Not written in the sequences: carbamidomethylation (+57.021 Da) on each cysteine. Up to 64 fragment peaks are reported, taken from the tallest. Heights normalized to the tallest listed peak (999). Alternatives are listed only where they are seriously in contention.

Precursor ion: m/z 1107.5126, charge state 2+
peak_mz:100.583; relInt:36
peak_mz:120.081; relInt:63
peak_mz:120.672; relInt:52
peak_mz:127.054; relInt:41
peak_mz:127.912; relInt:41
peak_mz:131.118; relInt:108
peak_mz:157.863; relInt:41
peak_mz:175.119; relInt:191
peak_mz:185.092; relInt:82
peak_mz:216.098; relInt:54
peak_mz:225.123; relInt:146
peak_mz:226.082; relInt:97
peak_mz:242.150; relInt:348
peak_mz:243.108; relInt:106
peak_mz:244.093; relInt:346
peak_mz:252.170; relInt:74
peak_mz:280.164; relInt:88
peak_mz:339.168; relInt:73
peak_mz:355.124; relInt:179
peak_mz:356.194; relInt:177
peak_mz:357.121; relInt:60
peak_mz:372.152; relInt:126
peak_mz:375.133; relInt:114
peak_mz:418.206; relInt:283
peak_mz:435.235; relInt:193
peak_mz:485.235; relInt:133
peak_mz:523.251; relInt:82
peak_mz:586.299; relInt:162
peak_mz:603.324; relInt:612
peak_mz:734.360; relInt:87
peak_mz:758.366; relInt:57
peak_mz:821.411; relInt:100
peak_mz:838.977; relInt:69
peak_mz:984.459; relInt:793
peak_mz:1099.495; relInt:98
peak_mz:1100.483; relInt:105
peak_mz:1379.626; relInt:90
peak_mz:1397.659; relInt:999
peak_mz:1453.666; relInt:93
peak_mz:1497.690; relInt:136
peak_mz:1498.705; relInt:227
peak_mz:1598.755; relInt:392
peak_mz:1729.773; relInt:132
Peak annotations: {"y1": 175.119, "internal PS": 185.092, "internal NE-CO": 216.098, "b2-NH3": 225.123, "internal NE-H2O": 226.082, "b2": 242.150, "internal QN": 243.108, "internal NE": 244.093, "b3-NH3": 339.168, "b3": 356.194, "internal NEM-H2O": 357.121, "internal QNE": 372.152, "internal NEM": 375.133, "y3-NH3": 418.206, "y3": 435.235, "b4": 485.235, "y5-NH3": 586.299, "y5": 603.324, "y6": 734.360, "y7": 821.411, "y8": 984.459, "y9": 1099.495, "y12-NH3": 1379.626, "y13": 1497.690, "y13 M+1": 1498.705, "y14": 1598.755, "y15": 1729.773}
Putative peptide: LQNEMTTPSLDYSMPAPYR
ID confidence: high
Modified residues: none
Theoretical neutral mass: 2213.0133 Da
Precursor mass error: -1.2 ppm
Bonds covered: 12 of 18
Observed mass: 2213.011 Da

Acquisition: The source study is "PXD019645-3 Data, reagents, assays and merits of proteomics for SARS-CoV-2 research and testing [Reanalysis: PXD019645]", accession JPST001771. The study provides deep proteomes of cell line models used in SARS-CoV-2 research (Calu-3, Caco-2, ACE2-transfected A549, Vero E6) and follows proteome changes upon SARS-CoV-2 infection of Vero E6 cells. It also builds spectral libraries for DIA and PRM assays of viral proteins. Digestion of the proteins employed trypsin. Mass spectrometer: Orbitrap Fusion Lumos.